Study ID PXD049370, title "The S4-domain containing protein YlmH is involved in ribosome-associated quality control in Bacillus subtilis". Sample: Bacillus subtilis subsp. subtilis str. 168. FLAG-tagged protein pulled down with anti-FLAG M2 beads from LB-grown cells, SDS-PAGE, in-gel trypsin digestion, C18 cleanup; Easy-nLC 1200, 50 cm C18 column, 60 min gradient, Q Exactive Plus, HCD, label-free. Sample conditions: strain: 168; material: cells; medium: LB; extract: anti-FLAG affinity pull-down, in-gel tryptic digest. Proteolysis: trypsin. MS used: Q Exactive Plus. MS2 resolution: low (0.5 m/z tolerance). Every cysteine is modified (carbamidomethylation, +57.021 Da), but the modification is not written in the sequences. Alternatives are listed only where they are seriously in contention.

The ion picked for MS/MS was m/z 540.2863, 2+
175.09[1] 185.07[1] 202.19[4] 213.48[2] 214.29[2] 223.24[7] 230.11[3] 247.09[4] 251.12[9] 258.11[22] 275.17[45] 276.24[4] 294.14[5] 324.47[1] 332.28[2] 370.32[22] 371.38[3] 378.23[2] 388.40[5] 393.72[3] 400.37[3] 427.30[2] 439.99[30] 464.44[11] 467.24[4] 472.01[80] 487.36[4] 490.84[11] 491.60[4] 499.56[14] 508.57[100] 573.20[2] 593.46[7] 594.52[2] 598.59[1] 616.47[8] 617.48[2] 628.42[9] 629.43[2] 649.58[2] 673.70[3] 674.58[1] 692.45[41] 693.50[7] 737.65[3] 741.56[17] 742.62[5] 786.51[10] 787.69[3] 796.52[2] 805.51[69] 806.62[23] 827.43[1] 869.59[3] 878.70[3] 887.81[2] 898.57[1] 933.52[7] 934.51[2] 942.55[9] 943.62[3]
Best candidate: HHIVEGLM[Oxidation]K
Probability correct: 99%
Modified residues: oxidation on M8
Elemental formula: C47H78N14O13S
Error: -1.2 ppm
Intensity explained: 56%
Backbone bonds with an ion: 7 of 8
From protein: DNA topoisomerase 4 subunit A (parC, Q45066)
Observed mass: 1078.558 Da
Residues whose order the peaks leave open: G6-L7
Fragment annotation: 275.17 (b2), 294.14 (y2), 370.32 (b3-H2O), 371.38 (b3-H2O isotope), 388.40 (b3), 464.44 (y4), 472.01 (y8++), 487.36 (b4), 593.46 (y5), 594.52 (y5 isotope), 616.47 (b5), 617.48 (b5 isotope), 692.45 (y6), 693.50 (y6 isotope), 786.51 (b7), 787.69 (b7 isotope), 805.51 (y7), 806.62 (y7 isotope), 933.52 (b8), 934.51 (b8 isotope), 942.55 (y8), 943.62 (y8 isotope)